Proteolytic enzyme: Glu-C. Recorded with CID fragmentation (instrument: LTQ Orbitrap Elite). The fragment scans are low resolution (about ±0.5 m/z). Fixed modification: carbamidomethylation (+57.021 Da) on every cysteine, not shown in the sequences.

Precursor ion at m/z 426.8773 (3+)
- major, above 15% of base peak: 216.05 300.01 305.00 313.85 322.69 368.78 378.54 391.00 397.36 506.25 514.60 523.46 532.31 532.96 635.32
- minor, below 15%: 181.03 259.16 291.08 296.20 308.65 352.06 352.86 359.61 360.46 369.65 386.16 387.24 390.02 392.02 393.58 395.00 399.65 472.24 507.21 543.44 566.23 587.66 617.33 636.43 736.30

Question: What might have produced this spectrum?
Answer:
- SQKQATETKEE, secure, 99%

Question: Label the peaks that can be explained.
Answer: b_2 at 216.05, y_2-H2O at 259.16, b_6-H2O++ at 313.85, b_6++ at 322.69, y_6++ at 368.78, b_4 at 472.24, y_4 at 506.25, y_4 isotope at 507.21, y_9-H2O++ at 523.46, y_9++ at 532.31, b_5 at 543.44, b_10++ at 566.23, y_5 at 635.32, y_5 isotope at 636.43, y_6 at 736.30

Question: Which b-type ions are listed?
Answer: b2, b4, b5, b6 and b10.

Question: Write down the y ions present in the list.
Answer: y4, y5, y6 and y9.

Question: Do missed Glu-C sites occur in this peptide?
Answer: 2 missed: after E7 and E10.